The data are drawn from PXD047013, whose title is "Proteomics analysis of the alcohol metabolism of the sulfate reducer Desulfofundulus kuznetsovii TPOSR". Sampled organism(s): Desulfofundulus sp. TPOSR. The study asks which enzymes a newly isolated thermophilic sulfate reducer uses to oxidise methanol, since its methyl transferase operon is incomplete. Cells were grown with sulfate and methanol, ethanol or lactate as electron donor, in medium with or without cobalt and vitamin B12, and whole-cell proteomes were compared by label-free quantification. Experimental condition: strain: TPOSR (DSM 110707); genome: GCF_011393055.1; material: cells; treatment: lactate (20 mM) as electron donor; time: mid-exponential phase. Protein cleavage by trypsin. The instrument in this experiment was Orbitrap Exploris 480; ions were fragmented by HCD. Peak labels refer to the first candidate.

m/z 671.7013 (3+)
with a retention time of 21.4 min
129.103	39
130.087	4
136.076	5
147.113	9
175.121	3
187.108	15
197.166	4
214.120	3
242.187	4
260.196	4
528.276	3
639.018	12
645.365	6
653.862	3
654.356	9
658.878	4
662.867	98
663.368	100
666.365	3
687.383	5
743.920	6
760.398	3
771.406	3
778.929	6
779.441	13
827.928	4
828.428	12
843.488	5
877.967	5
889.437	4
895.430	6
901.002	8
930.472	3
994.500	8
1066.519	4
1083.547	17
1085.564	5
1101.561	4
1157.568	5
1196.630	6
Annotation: y1 at 147.11 | y2 at 260.20 | y14++ at 778.93 | b2 at 214.12 | b5 at 528.28 | b15++ at 827.93 | y1-H2O at 129.10 | y1-NH3 at 130.09 | y2-H2O at 242.19 | y10-NH3 at 1157.57
Rank 1: VNDKALVVTADREENVIK, probability 90%
Modified residues: none
Formula: C86H149N25O30
Mass error: -4.0 ppm
Share of listed intensity explained: 18%
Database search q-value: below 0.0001
Measured neutral mass: 2012.082 Da
Residues whose order the peaks leave open: V1-N2, D3-K4, L6-N15